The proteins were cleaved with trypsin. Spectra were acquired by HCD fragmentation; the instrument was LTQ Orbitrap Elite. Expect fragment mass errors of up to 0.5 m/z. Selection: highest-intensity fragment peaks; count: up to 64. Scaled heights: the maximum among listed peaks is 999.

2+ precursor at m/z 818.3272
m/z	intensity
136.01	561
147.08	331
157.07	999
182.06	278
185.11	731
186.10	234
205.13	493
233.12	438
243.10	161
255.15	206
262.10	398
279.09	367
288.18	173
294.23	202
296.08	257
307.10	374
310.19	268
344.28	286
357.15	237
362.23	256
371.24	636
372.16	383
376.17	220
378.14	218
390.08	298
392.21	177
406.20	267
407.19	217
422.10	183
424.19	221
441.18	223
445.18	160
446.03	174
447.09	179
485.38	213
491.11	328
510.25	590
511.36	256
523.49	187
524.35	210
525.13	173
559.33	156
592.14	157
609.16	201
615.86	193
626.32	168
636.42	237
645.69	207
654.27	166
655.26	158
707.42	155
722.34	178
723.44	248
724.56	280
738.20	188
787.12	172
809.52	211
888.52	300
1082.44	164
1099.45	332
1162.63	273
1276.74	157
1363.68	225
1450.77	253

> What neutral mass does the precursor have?
It comes to 1634.640 Da, via (m/z − 1.00728) × 2.

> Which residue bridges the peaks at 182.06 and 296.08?
The spacing comes out at 114.02. That corresponds to asparagine (N), residue mass 114.04.

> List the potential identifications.
TMEEYNDTDIQNY, very high, 99%

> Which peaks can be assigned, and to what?
182.06 y_1, 296.08 y_2, 424.19 y_3, 233.12 b_2, 362.23 b_3, 491.11 b_4, 654.27 b_5, 1099.45 b_9, 279.09 y_2-NH3, 406.20 y_3-H2O, 344.28 b_3-H2O, 636.42 b_5-H2O, 1082.44 b_9-NH3, 205.13 a_2, 626.32 a_5, 809.52 p-H2O++, 136.01 Imm-Y